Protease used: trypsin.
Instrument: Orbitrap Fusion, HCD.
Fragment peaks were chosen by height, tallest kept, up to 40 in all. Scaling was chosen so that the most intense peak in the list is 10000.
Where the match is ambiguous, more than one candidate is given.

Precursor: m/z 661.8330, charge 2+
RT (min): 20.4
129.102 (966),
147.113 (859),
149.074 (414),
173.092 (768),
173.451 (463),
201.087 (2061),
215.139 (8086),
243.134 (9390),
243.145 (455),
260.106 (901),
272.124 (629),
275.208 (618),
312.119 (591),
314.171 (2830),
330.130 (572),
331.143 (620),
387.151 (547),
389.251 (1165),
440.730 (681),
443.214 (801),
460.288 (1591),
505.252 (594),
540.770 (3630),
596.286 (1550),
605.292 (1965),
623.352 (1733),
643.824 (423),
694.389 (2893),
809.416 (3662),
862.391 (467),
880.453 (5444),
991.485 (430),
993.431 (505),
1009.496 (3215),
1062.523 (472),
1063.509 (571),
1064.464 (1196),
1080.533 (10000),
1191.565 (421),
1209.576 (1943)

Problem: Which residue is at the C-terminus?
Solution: It is lysine (K).

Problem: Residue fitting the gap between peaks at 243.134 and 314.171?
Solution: The observed gap, 71.037, agrees with the residue mass of alanine (A), 71.037.

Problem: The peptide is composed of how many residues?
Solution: The peptide is 12 residues long.

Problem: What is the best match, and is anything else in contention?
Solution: IEAEADAYANKK (0.99)

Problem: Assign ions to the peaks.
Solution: 129.10: y1-H2O, 147.11: y1, 173.09: int(EA-CO), 201.09: int(EA), 215.14: a2, 243.13: b2, 243.15: int(NK), 272.12: int(AEA), 275.21: y2, 312.12: int(EAE-H2O), 314.17: b3, 330.13: int(EAE), 387.15: int(AEAD), 389.25: y3, 440.73: y8 2+, 443.21: b4, 460.29: y4, 505.25: y9 2+, 540.77: y10 2+, 596.29: y11-H2O 2+, 605.29: y11 2+, 623.35: y5, 694.39: y6, 809.42: y7, 880.45: y8, 991.49: y9-H2O, 1009.50: y9, 1062.52: y10-H2O, 1063.51: y10-NH3, 1080.53: y10, 1191.57: y11-H2O, 1209.58: y11